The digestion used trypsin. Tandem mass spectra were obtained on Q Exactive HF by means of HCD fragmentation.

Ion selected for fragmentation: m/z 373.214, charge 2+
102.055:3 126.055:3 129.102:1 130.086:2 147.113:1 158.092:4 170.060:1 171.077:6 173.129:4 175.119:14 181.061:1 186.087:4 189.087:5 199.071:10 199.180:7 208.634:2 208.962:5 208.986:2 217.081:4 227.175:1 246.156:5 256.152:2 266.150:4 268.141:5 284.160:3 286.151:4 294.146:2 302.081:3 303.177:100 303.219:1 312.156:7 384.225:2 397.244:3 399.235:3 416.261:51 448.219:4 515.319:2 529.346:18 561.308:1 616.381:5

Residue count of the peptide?
Residues: 7.

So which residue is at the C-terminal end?
Arginine (R)

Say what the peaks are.
175.12: y1, 246.16: y2, 303.18: y3, 416.26: y4, 208.63: y4^2, 529.35: y5, 616.38: y6, 217.08: b2, 158.09: y1-17, 286.15: y3-17, 399.24: y4-17, 199.07: b2-18, 312.16: b3-18, 102.06: a1, 189.09: a2, 199.18: int LI-28, 227.18: int LI

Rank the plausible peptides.
  ESLIGAR 99%

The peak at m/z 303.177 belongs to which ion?
The peak at m/z 303.177 is the ion y3, which here means the last 3 residues (GAR), charge 1+.